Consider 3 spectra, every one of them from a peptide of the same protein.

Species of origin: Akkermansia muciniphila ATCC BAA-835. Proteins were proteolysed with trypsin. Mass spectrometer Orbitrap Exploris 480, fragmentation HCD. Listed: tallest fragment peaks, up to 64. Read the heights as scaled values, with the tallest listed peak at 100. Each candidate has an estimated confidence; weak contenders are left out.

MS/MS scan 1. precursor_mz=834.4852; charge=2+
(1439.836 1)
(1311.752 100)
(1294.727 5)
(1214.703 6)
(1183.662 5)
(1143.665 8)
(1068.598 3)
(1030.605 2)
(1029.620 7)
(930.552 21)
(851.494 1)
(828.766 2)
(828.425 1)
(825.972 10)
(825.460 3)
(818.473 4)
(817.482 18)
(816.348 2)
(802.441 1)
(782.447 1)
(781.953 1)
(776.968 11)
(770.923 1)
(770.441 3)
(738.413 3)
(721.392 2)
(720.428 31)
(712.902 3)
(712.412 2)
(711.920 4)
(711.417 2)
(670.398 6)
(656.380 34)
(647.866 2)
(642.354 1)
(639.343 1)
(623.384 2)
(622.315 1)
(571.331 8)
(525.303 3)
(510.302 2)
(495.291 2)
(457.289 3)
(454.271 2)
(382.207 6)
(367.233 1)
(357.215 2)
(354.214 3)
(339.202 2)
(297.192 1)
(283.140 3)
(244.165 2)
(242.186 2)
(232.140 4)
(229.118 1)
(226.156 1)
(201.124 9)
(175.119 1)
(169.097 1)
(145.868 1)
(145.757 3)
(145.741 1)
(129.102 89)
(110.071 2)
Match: DIKPANVIFVNGRPK
Conf.: confident, 99%
Explained peaks: y2 at 244.165, y4 at 457.289, y5 at 571.331, y6 at 670.398, y8 at 930.552, y9 at 1029.620, y10 at 1143.665, y11 at 1214.703, y12 at 1311.752, y12 2+ at 656.380, y13 at 1439.836, y13 2+ at 720.428, y14 2+ at 776.968, b2 at 229.118, b3 at 357.215, b4 at 454.271, b5 at 525.303, b6 at 639.343, b7 at 738.413, b8 at 851.494, b13 2+ at 712.902, y1-H2O at 129.102, y2-H2O at 226.156, y12-NH3 at 1294.727, y12-NH3 2+ at 647.866, y13-NH3 2+ at 711.920, b3-H2O at 339.202, b6-NH3 at 622.315, b7-NH3 at 721.392, a2 at 201.124, precursor-NH3 2+ at 825.972, int. PA at 169.097, int. IK at 242.186, int. PAN at 283.140, int. KPA at 297.192, int. PANV at 382.207, int. PANVI at 495.291

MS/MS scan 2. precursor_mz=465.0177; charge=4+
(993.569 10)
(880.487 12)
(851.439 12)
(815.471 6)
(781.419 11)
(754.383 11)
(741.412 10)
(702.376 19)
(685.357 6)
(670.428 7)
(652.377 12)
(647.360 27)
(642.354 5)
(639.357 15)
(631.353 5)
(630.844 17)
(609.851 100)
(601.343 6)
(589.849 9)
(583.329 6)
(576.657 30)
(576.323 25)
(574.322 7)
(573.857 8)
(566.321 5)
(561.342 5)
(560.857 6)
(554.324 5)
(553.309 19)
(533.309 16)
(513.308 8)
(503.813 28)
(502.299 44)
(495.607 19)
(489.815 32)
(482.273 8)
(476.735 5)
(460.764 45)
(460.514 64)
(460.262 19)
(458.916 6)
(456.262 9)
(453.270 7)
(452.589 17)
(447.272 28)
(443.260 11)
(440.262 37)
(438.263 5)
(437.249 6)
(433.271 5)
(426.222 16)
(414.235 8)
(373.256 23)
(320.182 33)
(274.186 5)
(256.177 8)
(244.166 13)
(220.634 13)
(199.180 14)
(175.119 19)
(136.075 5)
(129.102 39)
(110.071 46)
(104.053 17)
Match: RVVRPTPSIPDHEVVR
Conf.: confident, 99%
Explained peaks: y1 at 175.119, y2 at 274.186, y3 at 373.256, y4 at 502.299, y5 at 639.357, y5 2+ at 320.182, y6 at 754.383, y7 at 851.439, y7 2+ at 426.222, b2 at 256.177, b8 2+ at 447.272, b9 2+ at 503.813, b11 2+ at 609.851, b12 3+ at 452.589, b13 3+ at 495.607, b8-H2O 2+ at 438.263, b11-NH3 2+ at 601.343, precursor-H2O 4+ at 460.514, precursor-NH3 4+ at 460.764, imm H at 110.071

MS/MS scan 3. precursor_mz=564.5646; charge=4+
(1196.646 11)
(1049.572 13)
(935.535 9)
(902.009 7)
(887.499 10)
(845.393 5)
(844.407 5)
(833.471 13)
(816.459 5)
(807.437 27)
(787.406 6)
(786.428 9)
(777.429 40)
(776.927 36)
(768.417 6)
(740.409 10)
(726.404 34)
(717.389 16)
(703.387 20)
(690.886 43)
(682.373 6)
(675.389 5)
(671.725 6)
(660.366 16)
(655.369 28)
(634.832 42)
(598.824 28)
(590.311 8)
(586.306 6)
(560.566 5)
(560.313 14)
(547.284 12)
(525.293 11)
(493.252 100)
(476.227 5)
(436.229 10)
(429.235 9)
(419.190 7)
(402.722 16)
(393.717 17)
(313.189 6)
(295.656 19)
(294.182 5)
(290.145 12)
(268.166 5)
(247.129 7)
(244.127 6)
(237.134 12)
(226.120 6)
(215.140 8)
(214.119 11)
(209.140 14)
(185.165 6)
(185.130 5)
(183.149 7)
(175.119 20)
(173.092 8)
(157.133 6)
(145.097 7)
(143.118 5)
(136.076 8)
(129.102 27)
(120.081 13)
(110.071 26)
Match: HVAQGPLTAALFNKFLKEDR
Conf.: confident, 99%
Explained peaks: y1 at 175.119, y2 at 290.145, y3 at 419.190, y4 at 547.284, y5 at 660.366, y6 at 807.437, y7 at 935.535, y8 at 1049.572, y8 2+ at 525.293, y9 at 1196.646, y9 2+ at 598.824, y10 2+ at 655.369, y11 2+ at 690.886, y12 2+ at 726.404, y13 2+ at 776.927, y14 2+ at 833.471, b2 at 237.134, b4 at 436.229, b5 at 493.252, b5 2+ at 247.129, b6 at 590.311, b6 2+ at 295.656, b7 at 703.387, b8 2+ at 402.722, y11-NH3 2+ at 682.373, y13-NH3 2+ at 768.417, b5-NH3 at 476.227, b8-H2O at 786.428, b8-NH3 at 787.406, b8-H2O 2+ at 393.717, b9-H2O 2+ at 429.235, a2 at 209.140, precursor-NH3 4+ at 560.313, int. TA-CO at 145.097, int. AL-CO at 157.133, int. TA at 173.092, int. AL at 185.130, int. LT at 215.140, int. GPL at 268.166, imm H at 110.071, imm F at 120.081, precursor-NH3 4+ 13C at 560.566, y13 2+ 13C at 777.429

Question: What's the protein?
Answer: Serine/threonine protein kinase (Amuc_0078, B2ULD4).

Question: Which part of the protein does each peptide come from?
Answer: RVVRPTPSIPDHEVVR (13-28), DIKPANVIFVNGRPK (167-181), HVAQGPLTAALFNKFLKEDR (451-470).

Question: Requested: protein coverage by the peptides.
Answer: Residue count: 51 covered of 872 total (6%).